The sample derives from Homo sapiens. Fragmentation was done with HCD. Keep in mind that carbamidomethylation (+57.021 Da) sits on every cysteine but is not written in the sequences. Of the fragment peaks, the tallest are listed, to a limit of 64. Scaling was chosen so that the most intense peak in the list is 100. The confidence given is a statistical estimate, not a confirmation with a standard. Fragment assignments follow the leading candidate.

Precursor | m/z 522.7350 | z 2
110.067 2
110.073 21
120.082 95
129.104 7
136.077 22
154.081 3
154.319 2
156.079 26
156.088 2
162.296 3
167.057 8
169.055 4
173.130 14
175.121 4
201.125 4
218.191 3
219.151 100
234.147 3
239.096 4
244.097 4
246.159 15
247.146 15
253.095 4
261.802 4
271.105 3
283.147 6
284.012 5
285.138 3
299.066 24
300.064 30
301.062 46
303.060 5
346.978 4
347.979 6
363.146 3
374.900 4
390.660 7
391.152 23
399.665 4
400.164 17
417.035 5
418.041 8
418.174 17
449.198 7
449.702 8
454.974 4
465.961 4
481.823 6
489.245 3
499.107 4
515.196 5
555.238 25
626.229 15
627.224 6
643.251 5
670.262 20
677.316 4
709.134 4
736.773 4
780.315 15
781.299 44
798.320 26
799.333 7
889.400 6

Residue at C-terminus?
It is histidine (H).

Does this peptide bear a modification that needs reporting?
None.

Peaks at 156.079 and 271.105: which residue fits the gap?
Gap: 115.026 | Match: aspartate (D) | Residue mass: 115.027

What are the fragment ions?
156.079: y1
271.105: y2
418.174: y3
555.238: y4
670.262: y5
798.320: y6
399.665: y6²⁺
449.198: y7²⁺
247.146: b2
889.400: b7
253.095: y2-H2O
400.164: y3-H2O
780.315: y6-H2O
781.299: y6-NH3
390.660: y6-H2O²⁺
391.152: y6-NH3²⁺
219.151: a2
244.097: internal QD
285.138: internal HF
515.196: internal DHFD
110.073: immonium H
120.082: immonium F
449.702: y7²⁺ isotope

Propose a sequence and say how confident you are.
FVQDHFDH, 0.99

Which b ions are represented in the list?
b2 and b7.

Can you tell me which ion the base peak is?
Ion a2 is the peak at m/z 219.151: the first 2 residues (FV), charge 1+, minus CO.

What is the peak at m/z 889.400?
The signal at m/z 889.400 corresponds to b7, namely the first 7 residues (FVQDHFD), charge 1+.

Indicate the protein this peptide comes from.
Ras-related protein Rab-31 (RAB31, Q13636), residues 26 to 33.